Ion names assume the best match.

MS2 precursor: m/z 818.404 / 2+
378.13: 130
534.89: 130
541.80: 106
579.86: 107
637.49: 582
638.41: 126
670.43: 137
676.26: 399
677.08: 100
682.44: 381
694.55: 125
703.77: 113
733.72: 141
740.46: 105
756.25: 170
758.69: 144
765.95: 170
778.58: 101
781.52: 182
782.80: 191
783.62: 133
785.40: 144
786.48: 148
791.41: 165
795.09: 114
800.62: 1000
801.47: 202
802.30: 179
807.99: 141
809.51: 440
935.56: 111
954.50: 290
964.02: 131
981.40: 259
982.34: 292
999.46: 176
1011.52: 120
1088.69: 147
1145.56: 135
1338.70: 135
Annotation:
b3 378.13
y6 682.44
y7 781.52
prec-H2O^2 809.51
b9 954.50
b10 1011.52
y10 1088.69
y11 1145.56
Proposed peptide: YVDLGGSYVGPTQNR(+10.01) [80%]
Precursor neutral mass: 1634.793 Da

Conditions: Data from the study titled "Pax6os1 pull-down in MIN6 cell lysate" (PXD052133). The sample originates from Mus musculus. RNA pull-down to identify proteins binding the lncRNA Pax6os1 in the mouse insulinoma beta cell line MIN6. In vitro transcribed aptamer-tagged Pax6os1 or a control Slc16a1 3' UTR RNA was incubated with heavy or light SILAC-labelled MIN6 lysates respectively, and the eluates were mixed and analysed in two replicate sets. Proteins were proteolysed with trypsin. MS/MS on Orbitrap Fusion, fragmentation by CID. Fragment masses are of low resolution, good to about 0.5 m/z.